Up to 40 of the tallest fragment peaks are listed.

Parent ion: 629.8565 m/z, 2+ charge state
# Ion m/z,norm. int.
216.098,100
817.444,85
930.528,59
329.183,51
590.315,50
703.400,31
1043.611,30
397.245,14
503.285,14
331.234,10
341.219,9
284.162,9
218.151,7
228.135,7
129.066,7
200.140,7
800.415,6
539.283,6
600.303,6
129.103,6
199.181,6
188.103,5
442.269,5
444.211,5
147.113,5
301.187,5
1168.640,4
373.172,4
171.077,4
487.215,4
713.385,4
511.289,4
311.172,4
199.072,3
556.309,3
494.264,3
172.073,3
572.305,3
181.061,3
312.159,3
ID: TNLLNISGDLAK
Estimated probability: 0.99
Formula: C54H95N15O19
Explained intensity: 87%
Bond coverage: 9 of 11
Protein match: Archaeal Lon protease (lon, Q6LY07)
Residues the ladder does not order: T1-N2, G8-D9
Peak annotations: 216.098 b_2, 817.444 y_8, 930.528 y_9, 329.183 b_3, 590.315 y_6, 703.400 y_7, 1043.611 y_10, 503.285 y_5, 331.234 y_3, 341.219 internal NLL, 218.151 y_2, 228.135 internal NL, 200.140 y_2-H2O, 800.415 y_8-NH3, 539.283 b_5-NH3, 129.103 y_1-H2O, 188.103 a_2, 442.269 b_4, 147.113 y_1, 301.187 a_3, 373.172 internal ISGD, 311.172 b_3-H2O, 199.072 b_2-NH3, 556.309 b_5, 572.305 y_6-H2O, 312.159 b_3-NH3

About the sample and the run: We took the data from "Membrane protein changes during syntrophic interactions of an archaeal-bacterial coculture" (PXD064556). The study covers Nitratidesulfovibrio vulgaris str. Hildenborough and Methanococcus maripaludis S2. The sample: treatment: monoculture; material: whole cells; medium: CCMA medium, anaerobic, 37 °C; time: stationary phase. Digestion protease: trypsin. Mass spectrometer Orbitrap Exploris 480, fragmentation HCD.